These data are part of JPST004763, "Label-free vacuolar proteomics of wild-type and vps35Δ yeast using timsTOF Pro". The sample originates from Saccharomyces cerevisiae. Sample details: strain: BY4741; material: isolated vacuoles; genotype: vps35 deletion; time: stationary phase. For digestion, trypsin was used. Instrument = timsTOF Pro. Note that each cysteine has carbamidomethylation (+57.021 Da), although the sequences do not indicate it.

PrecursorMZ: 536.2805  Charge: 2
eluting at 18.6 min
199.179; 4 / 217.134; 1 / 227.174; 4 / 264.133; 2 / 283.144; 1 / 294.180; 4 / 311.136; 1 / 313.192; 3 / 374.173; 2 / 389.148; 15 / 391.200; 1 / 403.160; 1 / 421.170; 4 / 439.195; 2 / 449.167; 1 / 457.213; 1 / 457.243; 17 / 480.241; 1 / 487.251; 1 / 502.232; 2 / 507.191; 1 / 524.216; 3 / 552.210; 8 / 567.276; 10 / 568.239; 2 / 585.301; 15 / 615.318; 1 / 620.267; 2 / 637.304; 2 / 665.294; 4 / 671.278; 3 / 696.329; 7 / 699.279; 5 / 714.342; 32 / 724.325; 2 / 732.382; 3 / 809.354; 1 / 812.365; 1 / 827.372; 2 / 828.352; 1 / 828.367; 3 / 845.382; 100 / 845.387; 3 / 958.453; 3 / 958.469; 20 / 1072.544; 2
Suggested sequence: LLMEQYFK [firm]
Calculated mass: 1070.5471 Da; Intensity explained: 49%; Protein match: Altered inheritance of mitochondria protein 6 (AIM6, Q07716); Species: Saccharomyces cerevisiae; Precursor neutral mass: 1070.546 Da; Order not shown by the fragments: F7-K8
Assignments: 199.179: a2, 227.174: b2, 294.180: y2, 374.173: int(LME), 389.148: int(MEQ), 403.160: int(EQY-H2O), 421.170: int(EQY), 439.195: int(QYF), 457.243: y3, 487.251: b4, 502.232: int(LMEQ), 552.210: int(MEQY), 568.239: int(EQYF), 585.301: y4, 615.318: b5, 696.329: y5-H2O, 714.342: y5, 827.372: y6-H2O, 828.367: y6-NH3, 845.387: y6, 958.469: y7